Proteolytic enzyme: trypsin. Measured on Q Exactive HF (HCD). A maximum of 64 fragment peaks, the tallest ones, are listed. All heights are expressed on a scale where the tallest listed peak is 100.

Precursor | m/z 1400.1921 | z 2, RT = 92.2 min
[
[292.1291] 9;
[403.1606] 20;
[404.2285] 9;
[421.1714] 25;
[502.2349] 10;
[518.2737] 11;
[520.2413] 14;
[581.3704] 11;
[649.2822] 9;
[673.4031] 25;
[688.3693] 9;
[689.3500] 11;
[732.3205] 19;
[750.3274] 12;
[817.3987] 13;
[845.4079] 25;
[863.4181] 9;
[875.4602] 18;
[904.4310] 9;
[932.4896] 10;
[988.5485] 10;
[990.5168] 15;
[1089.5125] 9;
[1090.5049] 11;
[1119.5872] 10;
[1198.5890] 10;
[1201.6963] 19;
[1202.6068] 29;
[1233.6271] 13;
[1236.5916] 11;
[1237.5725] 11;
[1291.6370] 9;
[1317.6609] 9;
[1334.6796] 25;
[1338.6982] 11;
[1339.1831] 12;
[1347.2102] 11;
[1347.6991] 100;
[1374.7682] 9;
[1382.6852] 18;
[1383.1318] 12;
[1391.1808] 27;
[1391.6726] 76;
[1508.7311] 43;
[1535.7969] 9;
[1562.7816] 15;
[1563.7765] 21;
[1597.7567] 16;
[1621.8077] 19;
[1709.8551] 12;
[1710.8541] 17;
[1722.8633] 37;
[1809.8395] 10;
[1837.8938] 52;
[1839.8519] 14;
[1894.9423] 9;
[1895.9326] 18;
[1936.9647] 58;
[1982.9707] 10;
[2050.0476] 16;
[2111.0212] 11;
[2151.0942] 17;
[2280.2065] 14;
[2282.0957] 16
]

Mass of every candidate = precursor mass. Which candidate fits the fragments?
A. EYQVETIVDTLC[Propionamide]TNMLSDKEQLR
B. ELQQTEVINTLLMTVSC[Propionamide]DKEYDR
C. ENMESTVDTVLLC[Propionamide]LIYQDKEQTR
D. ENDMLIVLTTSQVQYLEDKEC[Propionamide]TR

(A)
Ion types: b and y; matched: 19 for A, 0 for B, 4 for C and 0 for D.

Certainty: very strong, 99%
Annotated peaks:
292.1291 → internal YQ
403.1606 → b(3)-H2O
421.1714 → b(3)
502.2349 → b(4)-H2O
520.2413 → b(4)
649.2822 → b(5)
673.4031 → y(5)
732.3205 → b(6)-H2O
750.3274 → b(6)
845.4079 → b(7)-H2O
863.4181 → b(7)
875.4602 → y(7)
988.5485 → y(8)
1119.5872 → y(9)
1233.6271 → y(10)
1291.6370 → b(11)
1317.6609 → y(11)-NH3
1334.6796 → y(11)
1391.1808 → precursor-H2O(2+)
1391.6726 → precursor-NH3(2+)
1508.7311 → y(12)
1621.8077 → y(13)
1722.8633 → y(14)
1837.8938 → y(15)
1936.9647 → y(16)
2050.0476 → y(17)
2151.0942 → y(18)